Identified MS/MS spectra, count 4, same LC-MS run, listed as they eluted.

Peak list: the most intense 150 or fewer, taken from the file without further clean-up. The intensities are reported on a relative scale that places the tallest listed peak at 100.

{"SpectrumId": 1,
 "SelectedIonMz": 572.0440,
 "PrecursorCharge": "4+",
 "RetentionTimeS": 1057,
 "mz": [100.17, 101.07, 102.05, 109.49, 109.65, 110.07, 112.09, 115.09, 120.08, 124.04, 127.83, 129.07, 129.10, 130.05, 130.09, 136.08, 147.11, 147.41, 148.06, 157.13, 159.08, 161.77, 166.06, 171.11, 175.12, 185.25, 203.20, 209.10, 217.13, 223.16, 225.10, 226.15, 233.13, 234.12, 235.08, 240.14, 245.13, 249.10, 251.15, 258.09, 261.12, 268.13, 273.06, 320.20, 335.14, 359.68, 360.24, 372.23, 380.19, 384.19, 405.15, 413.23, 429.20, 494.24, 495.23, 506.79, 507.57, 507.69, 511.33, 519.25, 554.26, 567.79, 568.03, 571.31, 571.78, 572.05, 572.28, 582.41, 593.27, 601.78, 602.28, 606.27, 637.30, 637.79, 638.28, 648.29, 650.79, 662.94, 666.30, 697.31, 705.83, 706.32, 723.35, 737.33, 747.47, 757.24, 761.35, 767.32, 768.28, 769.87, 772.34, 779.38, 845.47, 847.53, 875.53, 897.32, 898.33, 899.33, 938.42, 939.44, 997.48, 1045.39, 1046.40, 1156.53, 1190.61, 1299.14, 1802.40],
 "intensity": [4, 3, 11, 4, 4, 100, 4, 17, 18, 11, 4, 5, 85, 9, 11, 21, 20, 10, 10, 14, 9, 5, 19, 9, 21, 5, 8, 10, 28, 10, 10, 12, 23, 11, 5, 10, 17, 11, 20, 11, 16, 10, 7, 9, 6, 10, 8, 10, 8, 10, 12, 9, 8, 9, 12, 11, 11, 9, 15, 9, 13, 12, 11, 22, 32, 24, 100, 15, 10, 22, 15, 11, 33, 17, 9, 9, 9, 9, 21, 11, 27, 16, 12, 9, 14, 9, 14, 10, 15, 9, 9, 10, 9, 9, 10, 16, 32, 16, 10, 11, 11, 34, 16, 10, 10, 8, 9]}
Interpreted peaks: 101.07 Imm-Q | 102.05 Imm-E | 110.07 Imm-H | 112.09 Imm-R-NH3 | 120.08 Imm-F | 175.12 y1 | 506.79 b8++ | 511.33 b4 | 567.79 prec-NH3++++ | 572.05 prec++++ | 593.27 y10-NH3++ | 601.78 y10++ | 602.28 y10++ isotope | 637.30 y11++ | 648.29 y5-H2O | 666.30 y5 | 697.31 y12-NH3++ | 705.83 y12++ | 706.32 y12++ isotope | 747.47 b6 | 761.35 y13-NH3++ | 769.87 y13++ | 847.53 a7 | 875.53 b7
ID: RLLQVHQHAHGGERPFSC(cam)R, 90%
Formula: C97H153N37O26S; Explained intensity: 28%

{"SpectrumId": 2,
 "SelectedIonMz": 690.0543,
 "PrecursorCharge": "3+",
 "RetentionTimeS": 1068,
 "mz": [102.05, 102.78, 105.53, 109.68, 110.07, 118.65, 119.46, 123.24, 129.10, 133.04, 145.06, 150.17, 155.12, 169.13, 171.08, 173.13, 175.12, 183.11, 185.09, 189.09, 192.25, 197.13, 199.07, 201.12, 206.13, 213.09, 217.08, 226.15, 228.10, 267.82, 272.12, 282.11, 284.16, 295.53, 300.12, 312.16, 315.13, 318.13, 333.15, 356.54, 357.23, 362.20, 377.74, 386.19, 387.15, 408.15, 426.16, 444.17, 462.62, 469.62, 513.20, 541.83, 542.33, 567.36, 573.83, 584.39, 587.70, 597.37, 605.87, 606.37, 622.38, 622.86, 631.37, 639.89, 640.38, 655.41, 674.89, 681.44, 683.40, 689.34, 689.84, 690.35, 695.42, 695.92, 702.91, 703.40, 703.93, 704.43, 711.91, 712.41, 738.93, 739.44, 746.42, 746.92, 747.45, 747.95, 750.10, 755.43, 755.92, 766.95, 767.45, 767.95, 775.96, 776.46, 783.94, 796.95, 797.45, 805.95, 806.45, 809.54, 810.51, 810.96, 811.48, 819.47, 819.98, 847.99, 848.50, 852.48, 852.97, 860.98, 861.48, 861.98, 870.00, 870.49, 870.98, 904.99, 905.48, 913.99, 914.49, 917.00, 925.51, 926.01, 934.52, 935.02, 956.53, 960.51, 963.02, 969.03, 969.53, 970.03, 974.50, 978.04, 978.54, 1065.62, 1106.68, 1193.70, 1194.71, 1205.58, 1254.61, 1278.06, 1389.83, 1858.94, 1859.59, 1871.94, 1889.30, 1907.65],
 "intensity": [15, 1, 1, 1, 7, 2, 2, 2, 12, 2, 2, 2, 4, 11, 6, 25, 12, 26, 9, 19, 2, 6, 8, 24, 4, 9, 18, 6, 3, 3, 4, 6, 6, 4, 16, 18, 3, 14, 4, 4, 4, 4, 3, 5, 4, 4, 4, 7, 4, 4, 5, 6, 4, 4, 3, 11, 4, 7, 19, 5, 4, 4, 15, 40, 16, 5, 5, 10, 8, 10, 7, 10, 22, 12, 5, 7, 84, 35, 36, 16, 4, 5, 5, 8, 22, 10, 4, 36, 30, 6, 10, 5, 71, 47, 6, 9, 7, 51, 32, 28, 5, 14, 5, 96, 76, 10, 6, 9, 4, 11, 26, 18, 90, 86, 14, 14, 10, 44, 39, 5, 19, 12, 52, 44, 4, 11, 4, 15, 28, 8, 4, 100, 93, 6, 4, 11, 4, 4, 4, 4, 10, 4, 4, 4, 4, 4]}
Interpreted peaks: 102.05 Imm-E | 129.10 y1-H2O | 145.06 SG internal | 169.13 PV-CO internal | 171.08 TS-H2O internal | 173.13 a2 | 183.11 b2-H2O | 185.09 SP internal | 189.09 TS internal | 197.13 PV internal | 199.07 SE-H2O internal | 201.12 b2 | 217.08 SE internal | 226.15 PK internal | 284.16 SPV internal | 300.12 SET-H2O internal | 312.16 b3-H2O | 318.13 SET internal | 357.23 y3-NH3 | 567.36 y5-NH3 | 584.39 y5 | 597.37 y11-NH3++ | 605.87 y11++ | 606.37 y11++ isotope | 655.41 y12++ | 695.42 y13-NH3++ | 695.92 y13-NH3++ isotope | 703.93 y13++ | 704.43 y13++ isotope | 738.93 y14-NH3++ | 739.44 y14-NH3++ isotope | 747.45 y14++ | 747.95 y14++ isotope | 766.95 y15-H2O++ | 767.45 y15-NH3++ | 767.95 y15-NH3++ isotope | 775.96 y15++ | 776.46 y15++ isotope | 809.54 y7 | 810.96 y16-NH3++ | 819.47 y16++ | 819.98 y16++ isotope | 860.98 y17-H2O++ | 861.48 y17-NH3++ | 861.98 y17-NH3++ isotope | 870.00 y17++ | 925.51 y18-H2O++ | 926.01 y18-H2O++ isotope | 934.52 y18++ | 935.02 y18++ isotope | 969.03 y19-H2O++ | 969.53 y19-NH3++ | 970.03 y19-NH3++ isotope | 978.04 y19++ | 978.54 y19++ isotope | 1106.68 y10-NH3 | 1193.70 y11-NH3 | 1194.71 y11-NH3 isotope | 1389.83 y13-NH3
ID: ISETSGSPVSTGRPKPLARK, 99%
Formula: C88H154N28O29; Explained intensity: 62%

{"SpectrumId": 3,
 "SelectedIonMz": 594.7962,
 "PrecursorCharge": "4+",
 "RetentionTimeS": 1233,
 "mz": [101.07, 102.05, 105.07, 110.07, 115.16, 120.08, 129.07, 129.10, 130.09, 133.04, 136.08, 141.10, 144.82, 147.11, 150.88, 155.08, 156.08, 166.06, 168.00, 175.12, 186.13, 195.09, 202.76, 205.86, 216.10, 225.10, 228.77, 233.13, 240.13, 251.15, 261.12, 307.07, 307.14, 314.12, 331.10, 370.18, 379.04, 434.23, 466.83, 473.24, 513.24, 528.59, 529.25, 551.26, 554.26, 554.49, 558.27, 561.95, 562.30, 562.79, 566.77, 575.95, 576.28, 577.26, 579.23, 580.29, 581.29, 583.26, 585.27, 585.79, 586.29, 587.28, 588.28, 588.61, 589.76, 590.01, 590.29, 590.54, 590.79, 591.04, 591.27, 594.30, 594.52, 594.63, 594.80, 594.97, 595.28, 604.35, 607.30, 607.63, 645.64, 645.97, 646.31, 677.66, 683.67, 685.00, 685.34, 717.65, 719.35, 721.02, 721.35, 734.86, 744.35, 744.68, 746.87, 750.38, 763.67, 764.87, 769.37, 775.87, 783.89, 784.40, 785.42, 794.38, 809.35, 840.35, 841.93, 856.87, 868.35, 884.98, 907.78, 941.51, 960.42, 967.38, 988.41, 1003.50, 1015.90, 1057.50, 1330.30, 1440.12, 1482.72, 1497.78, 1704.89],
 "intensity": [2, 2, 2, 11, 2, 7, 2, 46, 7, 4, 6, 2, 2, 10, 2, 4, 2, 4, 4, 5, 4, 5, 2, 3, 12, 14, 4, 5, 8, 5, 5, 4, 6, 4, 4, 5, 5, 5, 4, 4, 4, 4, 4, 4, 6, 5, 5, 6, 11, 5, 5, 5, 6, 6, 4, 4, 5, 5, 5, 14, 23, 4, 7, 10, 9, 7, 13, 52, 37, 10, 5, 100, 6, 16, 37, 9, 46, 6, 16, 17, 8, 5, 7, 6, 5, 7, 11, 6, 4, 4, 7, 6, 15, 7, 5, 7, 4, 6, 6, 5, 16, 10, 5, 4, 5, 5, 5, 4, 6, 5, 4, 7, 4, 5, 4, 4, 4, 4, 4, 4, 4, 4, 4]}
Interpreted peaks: 101.07 a1 | 102.05 Imm-E | 110.07 Imm-H | 129.10 y1-H2O | 130.09 y1-NH3 | 133.04 Imm-C(cam) | 136.08 Imm-Y | 147.11 y1 | 216.10 b2 | 307.14 y2 | 590.29 prec-H2O++++ | 590.54 prec-NH3++++ | 590.79 prec-NH3++++ isotope | 591.04 prec-NH3++++ 2nd isotope | 594.80 prec++++ | 607.30 y14+++ | 607.63 y14+++ isotope | 645.64 y15+++ | 645.97 y15+++ isotope | 721.02 y17+++ | 721.35 y17+++ isotope | 764.87 y12-NH3++
ID: QSLLDHHRIHTGERPYEC(cam)K, 90%
Formula: C101H158N34O31S; Explained intensity: 31%

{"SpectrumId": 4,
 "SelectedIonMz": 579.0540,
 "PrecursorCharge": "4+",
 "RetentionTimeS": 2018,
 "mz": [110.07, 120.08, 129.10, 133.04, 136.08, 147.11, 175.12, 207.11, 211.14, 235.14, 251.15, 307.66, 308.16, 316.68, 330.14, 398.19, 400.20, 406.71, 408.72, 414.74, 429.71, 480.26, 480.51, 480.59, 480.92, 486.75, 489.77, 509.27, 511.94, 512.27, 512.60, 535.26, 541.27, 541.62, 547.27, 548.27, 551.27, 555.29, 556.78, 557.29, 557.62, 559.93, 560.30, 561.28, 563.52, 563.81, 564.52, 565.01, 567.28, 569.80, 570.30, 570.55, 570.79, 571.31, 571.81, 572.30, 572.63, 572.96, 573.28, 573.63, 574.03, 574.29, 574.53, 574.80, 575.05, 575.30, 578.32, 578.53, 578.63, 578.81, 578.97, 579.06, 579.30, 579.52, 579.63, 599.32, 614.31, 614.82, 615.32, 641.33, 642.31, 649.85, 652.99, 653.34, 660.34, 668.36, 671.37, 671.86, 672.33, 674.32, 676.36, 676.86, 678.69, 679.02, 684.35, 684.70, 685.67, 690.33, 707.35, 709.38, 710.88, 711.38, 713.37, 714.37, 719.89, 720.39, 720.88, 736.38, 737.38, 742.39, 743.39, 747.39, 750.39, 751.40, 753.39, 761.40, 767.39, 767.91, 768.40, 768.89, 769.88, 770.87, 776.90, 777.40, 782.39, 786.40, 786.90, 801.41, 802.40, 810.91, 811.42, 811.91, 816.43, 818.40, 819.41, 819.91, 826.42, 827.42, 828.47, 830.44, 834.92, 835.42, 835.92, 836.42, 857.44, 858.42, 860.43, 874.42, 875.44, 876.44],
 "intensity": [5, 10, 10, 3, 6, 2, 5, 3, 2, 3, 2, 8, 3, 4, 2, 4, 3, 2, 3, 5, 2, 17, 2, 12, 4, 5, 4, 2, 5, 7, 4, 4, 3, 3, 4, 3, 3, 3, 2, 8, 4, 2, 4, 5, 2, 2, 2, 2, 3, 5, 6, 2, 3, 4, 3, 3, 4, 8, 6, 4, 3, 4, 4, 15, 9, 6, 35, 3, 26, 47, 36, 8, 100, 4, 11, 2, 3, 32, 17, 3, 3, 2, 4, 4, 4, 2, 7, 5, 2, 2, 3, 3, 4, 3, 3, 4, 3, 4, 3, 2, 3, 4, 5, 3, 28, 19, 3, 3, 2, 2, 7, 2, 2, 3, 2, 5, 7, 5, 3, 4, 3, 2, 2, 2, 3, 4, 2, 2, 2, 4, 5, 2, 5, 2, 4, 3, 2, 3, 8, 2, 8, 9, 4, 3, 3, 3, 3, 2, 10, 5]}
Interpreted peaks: 110.07 Imm-H | 120.08 Imm-F | 129.10 y1-H2O | 133.04 Imm-C(cam) | 136.08 Imm-Y | 147.11 y1 | 211.14 PL internal | 235.14 a2 | 307.66 y5++ | 308.16 y5++ isotope | 400.20 b3 | 429.71 b7-NH3++ | 480.26 y12+++ | 480.59 y12+++ isotope | 480.92 y12+++ 2nd isotope | 486.75 b8++ | 489.77 y8++ | 547.27 b4 | 548.27 b4 isotope | 574.80 prec-NH3++++ | 575.05 prec-NH3++++ isotope | 575.30 prec-NH3++++ 2nd isotope | 614.31 y5 | 614.82 y10++ | 615.32 y10++ isotope | 660.34 b5 | 671.37 y11++ | 684.35 y17+++ | 710.88 y12-H2O++ | 711.38 y12-NH3++ | 713.37 y6 | 714.37 y6 isotope | 719.89 y12++ | 720.39 y12++ isotope | 720.88 y12++ 2nd isotope | 743.39 b6-H2O | 761.40 b6 | 767.91 y13-H2O++ | 776.90 y13++ | 777.40 y13++ isotope | 827.42 y14++ | 857.44 b7-H2O | 858.42 b7-NH3 | 875.44 b7 | 876.44 b7 isotope
ID: YVHFITNPLSYHKVLC(cam)HGK, 99%
Formula: C108H161N29O26S; Explained intensity: 34%

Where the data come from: Experimental condition: run type: standard. Fragmentation | HCD. The sample consists of synthetic peptides.